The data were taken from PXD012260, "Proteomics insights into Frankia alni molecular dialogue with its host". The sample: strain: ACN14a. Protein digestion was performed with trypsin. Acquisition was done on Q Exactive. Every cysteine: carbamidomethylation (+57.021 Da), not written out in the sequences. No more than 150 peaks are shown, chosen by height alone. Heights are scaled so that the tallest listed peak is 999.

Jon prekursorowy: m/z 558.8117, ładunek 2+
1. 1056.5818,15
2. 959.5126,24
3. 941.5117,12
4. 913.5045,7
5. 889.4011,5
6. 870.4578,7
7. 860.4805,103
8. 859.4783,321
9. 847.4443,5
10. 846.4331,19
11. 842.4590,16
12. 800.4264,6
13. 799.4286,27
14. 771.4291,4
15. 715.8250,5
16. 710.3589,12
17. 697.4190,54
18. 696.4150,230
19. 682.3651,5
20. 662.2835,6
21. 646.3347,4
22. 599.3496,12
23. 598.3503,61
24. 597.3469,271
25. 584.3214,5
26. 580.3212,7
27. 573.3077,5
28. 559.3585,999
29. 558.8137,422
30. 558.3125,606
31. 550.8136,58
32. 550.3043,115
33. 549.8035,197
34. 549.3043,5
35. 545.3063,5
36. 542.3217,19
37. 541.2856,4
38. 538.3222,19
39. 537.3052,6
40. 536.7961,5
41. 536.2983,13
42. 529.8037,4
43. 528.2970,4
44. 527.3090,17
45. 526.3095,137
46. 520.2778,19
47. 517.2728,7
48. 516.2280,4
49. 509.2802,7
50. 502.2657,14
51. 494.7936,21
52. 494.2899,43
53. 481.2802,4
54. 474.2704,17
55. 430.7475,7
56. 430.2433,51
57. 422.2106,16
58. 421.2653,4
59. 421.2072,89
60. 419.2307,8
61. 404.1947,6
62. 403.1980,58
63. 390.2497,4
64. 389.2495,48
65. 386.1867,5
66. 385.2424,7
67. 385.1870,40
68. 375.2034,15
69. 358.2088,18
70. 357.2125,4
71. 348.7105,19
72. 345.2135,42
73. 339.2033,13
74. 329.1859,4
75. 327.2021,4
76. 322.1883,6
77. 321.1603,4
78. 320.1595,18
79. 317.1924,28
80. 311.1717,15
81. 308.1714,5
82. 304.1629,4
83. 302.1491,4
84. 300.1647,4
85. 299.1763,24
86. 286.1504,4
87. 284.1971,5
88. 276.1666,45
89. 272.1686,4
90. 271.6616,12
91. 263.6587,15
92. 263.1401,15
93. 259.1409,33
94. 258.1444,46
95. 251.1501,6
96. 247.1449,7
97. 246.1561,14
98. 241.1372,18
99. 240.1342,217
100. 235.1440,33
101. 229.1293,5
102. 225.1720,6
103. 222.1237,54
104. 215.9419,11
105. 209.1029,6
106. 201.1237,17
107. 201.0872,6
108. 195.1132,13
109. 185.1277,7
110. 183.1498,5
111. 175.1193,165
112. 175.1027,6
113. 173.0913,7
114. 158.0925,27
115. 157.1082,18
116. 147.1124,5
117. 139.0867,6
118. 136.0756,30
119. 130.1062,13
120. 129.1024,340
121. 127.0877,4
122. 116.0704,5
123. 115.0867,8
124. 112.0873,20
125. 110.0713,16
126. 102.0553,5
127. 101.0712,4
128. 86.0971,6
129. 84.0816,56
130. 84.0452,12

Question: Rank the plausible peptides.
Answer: {"EKYVAHLTR": "almost certain"}

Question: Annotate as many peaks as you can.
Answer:
ion	m/z
y1	175.1193
y2	276.1666
y3	389.2495
y4	526.3095
y4^2+	263.6587
y5	597.3469
y5^2+	299.1763
y6	696.4150
y6^2+	348.7105
y7	859.4783
y7^2+	430.2433
y8^2+	494.2899
b2	258.1444
b3	421.2072
b4	520.2778
y1-H2O	157.1082
y1-NH3	158.0925
y2-NH3	259.1409
y4-NH3	509.2802
y5-NH3	580.3212
y7-NH3	842.4590
b2-H2O	240.1342
b3-H2O	403.1980
b4-H2O	502.2657
b5-H2O	573.3077
b6-H2O	710.3589
a1	102.0553
prec-H2O^2+	549.8035
prec^2+	558.8137
internal AH	209.1029
internal YV-CO	235.1440
internal HL	251.1501
internal YV	263.1401
internal VAH	308.1714
internal AHL	322.1883
imm(E-H2O)	84.0452
imm(K-NH3)	84.0816
imm(L/I)	86.0971
imm(H)	110.0713
imm(R-NH3)	112.0873
imm(Y)	136.0756
b2-H2O iso1	241.1372
y3 iso1	390.2497
b3 iso1	422.2106
y7^2+ iso1	430.7475
y8^2+ iso1	494.7936
y4 iso1	527.3090
prec-H2O^2+ iso1	550.3043
y5 iso1	598.3503
y5 iso2	599.3496
y6 iso1	697.4190
y7 iso1	860.4805

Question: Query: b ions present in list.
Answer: b2, b3 and b4.

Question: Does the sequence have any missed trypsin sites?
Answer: Cleavage did not occur after K2; the total is 1.

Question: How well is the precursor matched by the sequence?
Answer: The expected m/z is 558.8116, making the error +0.1 ppm.

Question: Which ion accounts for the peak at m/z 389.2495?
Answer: The annotation at m/z 389.2495 is y3, which stands for the last 3 residues (LTR), charge 1+.